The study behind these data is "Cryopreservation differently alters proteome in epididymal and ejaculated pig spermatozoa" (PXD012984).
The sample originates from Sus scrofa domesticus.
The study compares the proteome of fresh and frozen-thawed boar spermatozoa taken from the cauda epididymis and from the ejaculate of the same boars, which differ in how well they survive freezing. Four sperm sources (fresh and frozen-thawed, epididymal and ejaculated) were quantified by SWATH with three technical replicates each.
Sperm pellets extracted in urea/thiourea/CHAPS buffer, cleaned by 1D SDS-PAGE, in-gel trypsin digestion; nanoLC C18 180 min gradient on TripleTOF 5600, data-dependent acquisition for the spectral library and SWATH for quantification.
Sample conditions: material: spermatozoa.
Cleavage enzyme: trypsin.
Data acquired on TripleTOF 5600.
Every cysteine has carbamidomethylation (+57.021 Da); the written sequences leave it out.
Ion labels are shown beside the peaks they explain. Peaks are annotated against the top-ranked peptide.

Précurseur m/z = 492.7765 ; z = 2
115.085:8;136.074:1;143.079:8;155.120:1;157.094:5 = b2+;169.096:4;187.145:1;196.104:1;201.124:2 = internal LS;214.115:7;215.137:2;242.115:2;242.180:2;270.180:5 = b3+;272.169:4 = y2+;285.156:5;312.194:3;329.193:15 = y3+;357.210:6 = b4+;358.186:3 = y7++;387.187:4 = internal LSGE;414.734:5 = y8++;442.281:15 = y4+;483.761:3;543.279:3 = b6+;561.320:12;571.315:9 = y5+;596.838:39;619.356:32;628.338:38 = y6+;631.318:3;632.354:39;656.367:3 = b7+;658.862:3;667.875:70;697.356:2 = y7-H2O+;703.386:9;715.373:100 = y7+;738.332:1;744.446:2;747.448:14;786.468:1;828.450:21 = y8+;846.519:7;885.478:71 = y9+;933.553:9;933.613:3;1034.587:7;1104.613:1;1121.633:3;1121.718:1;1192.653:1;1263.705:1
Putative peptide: VGLSGEIGPR - very strong, 99%
Modified residues: none; Calculated mass: 983.5400 Da; Precursor error: -1.6 ppm; Share of listed intensity explained: 50%; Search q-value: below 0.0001; Stretches of unproven order: P9-R10